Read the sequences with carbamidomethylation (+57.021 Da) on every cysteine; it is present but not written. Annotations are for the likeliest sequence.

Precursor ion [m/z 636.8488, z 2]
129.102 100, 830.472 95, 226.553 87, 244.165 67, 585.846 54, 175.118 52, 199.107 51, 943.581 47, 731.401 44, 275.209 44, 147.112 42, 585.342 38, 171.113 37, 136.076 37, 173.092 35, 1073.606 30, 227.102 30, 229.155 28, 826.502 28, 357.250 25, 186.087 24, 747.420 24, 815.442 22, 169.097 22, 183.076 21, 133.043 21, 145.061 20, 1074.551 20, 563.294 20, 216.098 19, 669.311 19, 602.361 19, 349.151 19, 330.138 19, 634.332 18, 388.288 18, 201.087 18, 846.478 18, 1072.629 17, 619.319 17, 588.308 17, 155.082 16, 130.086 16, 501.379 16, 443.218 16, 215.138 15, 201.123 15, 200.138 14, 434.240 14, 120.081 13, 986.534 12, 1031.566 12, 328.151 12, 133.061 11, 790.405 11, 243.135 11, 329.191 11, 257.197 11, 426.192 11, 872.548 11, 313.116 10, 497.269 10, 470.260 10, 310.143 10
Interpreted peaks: 175.118 y1 +R, 602.361 y5, 731.401 y6 +E, 830.472 y7 +V, 145.061 b2 +SG, 216.098 b3 +A, 330.138 b4 +N, 443.218 b5 +I, 585.342 y5-NH3, 313.116 b4-NH3, 426.192 b5-NH3
Peptide call: SGANIVEINTVR
Posterior probability: 0.99
Competing matches: n/a
Modifications: none; Calculated monoisotopic mass: 1271.6834 Da; Matched intensity: 21%; Residues whose order the peaks leave open: S1-G2, I8-V11

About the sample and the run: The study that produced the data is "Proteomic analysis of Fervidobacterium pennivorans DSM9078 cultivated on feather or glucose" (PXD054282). In terms of species, the sample is from Fervidobacterium pennivorans DSM 9078. Recorded for this sample: strain: DSM 9078; genome: CP003260. Protease: trypsin. Instrument used: Orbitrap Exploris 480.